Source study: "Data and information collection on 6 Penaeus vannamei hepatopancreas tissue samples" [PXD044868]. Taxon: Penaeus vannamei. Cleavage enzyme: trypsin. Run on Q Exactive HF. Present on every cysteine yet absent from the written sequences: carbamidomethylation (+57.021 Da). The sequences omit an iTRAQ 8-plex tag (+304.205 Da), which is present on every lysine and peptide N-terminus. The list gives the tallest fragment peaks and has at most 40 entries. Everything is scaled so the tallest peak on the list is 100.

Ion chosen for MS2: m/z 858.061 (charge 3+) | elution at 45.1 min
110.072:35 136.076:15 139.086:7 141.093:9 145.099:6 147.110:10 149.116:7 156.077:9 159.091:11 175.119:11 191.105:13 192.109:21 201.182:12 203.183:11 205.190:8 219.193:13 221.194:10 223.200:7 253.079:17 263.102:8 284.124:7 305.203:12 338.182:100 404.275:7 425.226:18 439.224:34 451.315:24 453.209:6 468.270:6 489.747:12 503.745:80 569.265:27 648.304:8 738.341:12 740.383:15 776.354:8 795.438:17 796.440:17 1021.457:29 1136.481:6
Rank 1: YSAGGHEMWLDPADVGEN(deam)YR, secure
Modified residues: deamidation on N18; Elemental formula: C106[13C]7H162N29[15N]O37S; Calculated mass: 2571.1643 Da; Share of listed intensity explained: 59%; Bond coverage: 11 of 19; Observed mass: 2571.161 Da; Residues the ladder does not order: S2-G5, W9-L10, P12-D14, V15-E17
Annotated peaks:
110.072 35 Imm-H
136.076 15 Imm-Y
139.086 7 unassigned
141.093 9 unassigned
145.099 6 unassigned
147.110 10 unassigned
149.116 7 unassigned
156.077 9 unassigned
159.091 11 Imm-W
175.119 11 y1
191.105 13 unassigned
192.109 21 unassigned
201.182 12 unassigned
203.183 11 unassigned
205.190 8 unassigned
219.193 13 unassigned
221.194 10 unassigned
223.200 7 unassigned
253.079 17 unassigned
263.102 8 unassigned
284.124 7 internal DPA
305.203 12 unassigned
338.182 100 y2
404.275 7 unassigned
425.226 18 unassigned
439.224 34 b6^2
451.315 24 unassigned
453.209 6 y3
468.270 6 b1
489.747 12 unassigned
503.745 80 b7^2
569.265 27 b8^2
648.304 8 unassigned
738.341 12 y6
740.383 15 b5
776.354 8 b11^2
795.438 17 unassigned
796.440 17 unassigned
1021.457 29 y9
1136.481 6 y10